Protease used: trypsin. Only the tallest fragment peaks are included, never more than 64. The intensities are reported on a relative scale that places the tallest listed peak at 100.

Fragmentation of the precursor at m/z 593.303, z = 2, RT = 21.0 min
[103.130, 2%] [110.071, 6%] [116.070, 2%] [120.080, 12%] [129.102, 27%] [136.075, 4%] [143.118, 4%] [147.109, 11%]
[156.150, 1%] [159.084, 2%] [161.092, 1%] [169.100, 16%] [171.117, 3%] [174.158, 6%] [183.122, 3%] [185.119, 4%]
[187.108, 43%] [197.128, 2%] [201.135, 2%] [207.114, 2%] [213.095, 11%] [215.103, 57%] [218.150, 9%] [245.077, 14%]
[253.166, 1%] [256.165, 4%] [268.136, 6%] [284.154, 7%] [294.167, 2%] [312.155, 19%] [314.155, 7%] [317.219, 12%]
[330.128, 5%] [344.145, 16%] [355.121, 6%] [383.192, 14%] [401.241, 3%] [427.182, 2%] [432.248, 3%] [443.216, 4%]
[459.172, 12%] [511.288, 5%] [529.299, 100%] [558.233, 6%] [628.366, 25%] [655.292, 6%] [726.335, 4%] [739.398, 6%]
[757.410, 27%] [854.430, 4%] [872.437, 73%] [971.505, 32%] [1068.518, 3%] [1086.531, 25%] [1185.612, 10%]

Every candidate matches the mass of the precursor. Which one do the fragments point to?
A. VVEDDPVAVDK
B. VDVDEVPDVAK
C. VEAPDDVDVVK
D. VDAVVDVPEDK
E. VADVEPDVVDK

B (VDVDEVPDVAK). b and y ions matched in the spectrum: 6 for A, 10 for B, 2 for C, 3 for D and 2 for E.

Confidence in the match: almost certain
Identified fragments:
129.10 y1-H2O
187.11 a2
197.13 internal VP
215.10 b2
218.15 y2
245.08 internal DE
312.16 internal VPD
317.22 y3
330.13 internal DVD
344.15 internal VDE
383.19 internal PDVA
432.25 y4
443.22 internal VDEV
459.17 internal DVDE
511.29 y5-H2O
529.30 y5
628.37 y6
739.40 y7-H2O
757.41 y7
854.43 y8-H2O
872.44 y8
971.51 y9
1068.52 y10-H2O
1086.53 y10